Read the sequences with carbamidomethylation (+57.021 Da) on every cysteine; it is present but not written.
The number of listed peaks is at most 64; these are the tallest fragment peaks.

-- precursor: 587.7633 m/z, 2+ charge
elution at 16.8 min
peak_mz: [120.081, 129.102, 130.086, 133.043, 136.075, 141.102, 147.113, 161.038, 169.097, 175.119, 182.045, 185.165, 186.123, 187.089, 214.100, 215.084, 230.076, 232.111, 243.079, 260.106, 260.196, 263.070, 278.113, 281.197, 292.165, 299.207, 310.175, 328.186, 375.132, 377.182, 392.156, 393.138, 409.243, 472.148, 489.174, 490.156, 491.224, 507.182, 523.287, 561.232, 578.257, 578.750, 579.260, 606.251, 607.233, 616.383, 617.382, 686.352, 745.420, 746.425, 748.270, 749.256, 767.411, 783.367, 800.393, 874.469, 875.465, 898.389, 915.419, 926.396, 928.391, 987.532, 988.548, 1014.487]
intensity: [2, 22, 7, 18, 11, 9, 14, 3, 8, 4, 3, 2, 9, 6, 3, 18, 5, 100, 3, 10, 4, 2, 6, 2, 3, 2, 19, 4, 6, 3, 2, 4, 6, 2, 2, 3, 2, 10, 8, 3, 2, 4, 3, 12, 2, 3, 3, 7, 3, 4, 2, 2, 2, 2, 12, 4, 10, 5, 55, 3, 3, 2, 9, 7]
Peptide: CVDNYNVYK
Estimated probability: 0.99
Modified residues: only the fixed ones
Chemical formula: C51H75N13O17S
Monoisotopic mass: 1173.5125 Da
Intensity explained: 69%
Bond coverage: 8 of 8
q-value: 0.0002
Residues the ladder does not order: none
Ions assigned: y1 +K at 147.113; y2 +Y at 310.175; y3 +V at 409.243; y4 +N at 523.287; y5 +Y at 686.352; y6 +N at 800.393; y7 +D at 915.419; y8 +V at 1014.487; b2 +CV at 260.106; b3 +D at 375.132; b4 +N at 489.174; y1-18 at 129.102; y1-17 at 130.086; y2-18 at 292.165; y6-17 at 783.367; y7-17 at 898.389; b4-17 at 472.148; b6-18 at 748.270; b6-17 at 749.256; a1 at 133.043; a2 at 232.111; int DN at 230.076; int NY at 278.113; int YNV at 377.182; int NYN at 392.156; int DNY at 393.138; int NYNV at 491.224; int DNYN at 507.182; immonium Y at 136.075

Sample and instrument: Digested with trypsin. The method of fragmentation was HCD.